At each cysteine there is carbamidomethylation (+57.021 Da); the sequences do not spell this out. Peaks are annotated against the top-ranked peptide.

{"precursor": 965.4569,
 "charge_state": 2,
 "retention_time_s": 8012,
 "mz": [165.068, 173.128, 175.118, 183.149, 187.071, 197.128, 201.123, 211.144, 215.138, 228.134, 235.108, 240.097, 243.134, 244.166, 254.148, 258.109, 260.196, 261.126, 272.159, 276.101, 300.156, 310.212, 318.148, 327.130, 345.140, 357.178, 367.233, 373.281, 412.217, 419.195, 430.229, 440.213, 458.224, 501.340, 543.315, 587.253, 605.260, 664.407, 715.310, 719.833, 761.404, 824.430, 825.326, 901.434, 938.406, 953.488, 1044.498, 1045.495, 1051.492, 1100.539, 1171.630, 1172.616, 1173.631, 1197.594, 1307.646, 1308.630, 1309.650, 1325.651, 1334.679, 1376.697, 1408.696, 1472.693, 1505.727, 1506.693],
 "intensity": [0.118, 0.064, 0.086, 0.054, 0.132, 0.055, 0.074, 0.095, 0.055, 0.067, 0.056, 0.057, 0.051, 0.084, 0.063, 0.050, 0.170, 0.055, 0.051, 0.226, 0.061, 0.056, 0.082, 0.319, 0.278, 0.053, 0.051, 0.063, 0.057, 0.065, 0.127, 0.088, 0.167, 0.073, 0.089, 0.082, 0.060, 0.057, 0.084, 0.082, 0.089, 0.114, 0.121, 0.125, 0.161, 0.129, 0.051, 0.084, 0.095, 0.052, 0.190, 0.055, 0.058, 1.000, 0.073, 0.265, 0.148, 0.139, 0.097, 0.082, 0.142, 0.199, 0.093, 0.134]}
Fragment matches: 1197.594 = y(9); 327.130 = b(4)-H2O; 345.140 = b(4); 1308.630 = y(10)-NH3; 276.101 = internal M[Oxidation]Q; 1472.693 = y(11); 260.196 = y(2); 458.224 = b(5); 1408.696 = y(11)-CH4SO; 1325.651 = y(10); 187.071 = b(2); 430.229 = a(5); 825.326 = internal PFECYQ; 824.430 = y(6); 440.213 = b(5)-H2O; 715.310 = b(7)-H2O; 587.253 = b(6)-H2O; 318.148 = internal GIM[Oxidation]; 1307.646 = y(10)-H2O; 501.340 = y(4); 419.195 = internal TGIM[Oxidation]; 254.148 = internal TGI-H2O; 373.281 = y(3); 605.260 = b(6); 664.407 = y(5); 261.126 = internal IM[Oxidation]; 1100.539 = y(8); 272.159 = internal TGI
Shortlist: {"DATGIM[Oxidation]QPFECYQIIK": "99%"}
PTMs: oxidation on M6 | Mass error: -1.0 ppm | Matched intensity: 59% | Bond coverage: 11 of 15 | Observed mass: 1928.899 Da | Order not shown by the fragments: D1-A2, T3-G4, F9-E10, I15-K16

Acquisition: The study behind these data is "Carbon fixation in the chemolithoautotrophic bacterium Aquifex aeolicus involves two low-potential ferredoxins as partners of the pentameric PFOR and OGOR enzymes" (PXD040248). Sample: Aquifex aeolicus. Sample details: strain: VF5; material: cells; medium: SME mineral medium with thiosulfate under H2/CO2; time: late exponential phase; extract: total protein extract (5% SDS), S-Trap digestion. Proteolytic enzyme: trypsin. MS/MS on Q Exactive, fragmentation by HCD.